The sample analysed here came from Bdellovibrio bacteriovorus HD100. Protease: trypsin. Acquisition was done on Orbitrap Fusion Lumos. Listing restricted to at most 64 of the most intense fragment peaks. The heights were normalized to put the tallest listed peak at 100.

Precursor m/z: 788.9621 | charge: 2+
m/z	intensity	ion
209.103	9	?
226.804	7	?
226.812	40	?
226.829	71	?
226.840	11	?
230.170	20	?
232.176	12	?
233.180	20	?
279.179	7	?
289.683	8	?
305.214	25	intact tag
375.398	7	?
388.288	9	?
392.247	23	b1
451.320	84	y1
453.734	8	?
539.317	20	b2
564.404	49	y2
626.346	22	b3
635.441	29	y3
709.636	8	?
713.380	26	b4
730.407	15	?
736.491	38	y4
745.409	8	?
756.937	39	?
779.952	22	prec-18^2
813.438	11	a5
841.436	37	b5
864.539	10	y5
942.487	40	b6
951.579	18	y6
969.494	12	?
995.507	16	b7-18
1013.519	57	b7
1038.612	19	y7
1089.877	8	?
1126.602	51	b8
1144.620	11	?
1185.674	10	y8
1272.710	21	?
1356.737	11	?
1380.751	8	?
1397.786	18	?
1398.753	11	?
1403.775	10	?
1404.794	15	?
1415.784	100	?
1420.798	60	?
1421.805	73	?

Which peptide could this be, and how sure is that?
(tmtpro)-SFSSQTALK(tmtpro) (near certain, 99%)

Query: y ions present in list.
y1, y2, y3, y4, y5, y6, y7 and y8.

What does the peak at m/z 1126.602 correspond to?
m/z 1126.602 is assigned as b8, that is, the first 8 residues (SFSSQTAL), charge 1+.